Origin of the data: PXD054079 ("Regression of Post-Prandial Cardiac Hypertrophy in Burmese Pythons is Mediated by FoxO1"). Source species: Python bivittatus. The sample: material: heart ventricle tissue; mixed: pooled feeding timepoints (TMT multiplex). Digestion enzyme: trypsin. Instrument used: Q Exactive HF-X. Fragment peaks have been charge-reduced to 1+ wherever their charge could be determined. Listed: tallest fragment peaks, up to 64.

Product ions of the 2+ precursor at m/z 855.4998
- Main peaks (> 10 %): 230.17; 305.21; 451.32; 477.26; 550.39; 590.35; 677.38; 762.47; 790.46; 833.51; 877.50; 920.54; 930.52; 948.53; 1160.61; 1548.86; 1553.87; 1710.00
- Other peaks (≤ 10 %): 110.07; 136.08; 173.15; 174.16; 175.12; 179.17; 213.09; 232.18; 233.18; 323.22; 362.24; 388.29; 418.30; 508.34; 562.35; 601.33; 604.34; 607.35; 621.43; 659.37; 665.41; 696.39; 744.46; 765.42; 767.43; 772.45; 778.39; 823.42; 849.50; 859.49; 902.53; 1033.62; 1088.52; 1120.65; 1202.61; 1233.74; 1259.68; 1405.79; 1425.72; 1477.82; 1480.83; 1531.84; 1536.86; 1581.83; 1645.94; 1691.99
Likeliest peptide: [TMTpro]-GDISISAPDVK[TMTpro] - near certain, 99%
Molecular formula: C63[13C]14H130N14[15N]4O24
Calculated monoisotopic mass: 1708.9856 Da
Precursor error: -0.3 ppm
Share of listed intensity explained: 73%
Cleavages seen: 10 of 10
Organism: Python bivittatus
Order taken from the database: none
Peak annotations: 213.09 -> int. PD, 305.21 -> intact tag, 362.24 -> b(1)+, 451.32 -> y(1)+, 477.26 -> b(2)+, 550.39 -> y(2)+, 562.35 -> a(3)+, 590.35 -> b(3)+, 659.37 -> b(4)-H2O+, 665.41 -> y(3)+, 677.38 -> b(4)+, 744.46 -> y(4)-H2O+, 762.47 -> y(4)+, 772.45 -> b(5)-H2O+, 790.46 -> b(5)+, 833.51 -> y(5)+, 849.50 -> a(6)+, 859.49 -> b(6)-H2O+, 877.50 -> b(6)+, 902.53 -> y(6)-H2O+, 920.54 -> y(6)+, 930.52 -> b(7)-H2O+, 948.53 -> b(7)+, 1033.62 -> y(7)+, 1120.65 -> y(8)+, 1160.61 -> b(9)+, 1233.74 -> y(9)+, 1259.68 -> b(10)+, 1710.00 -> prec+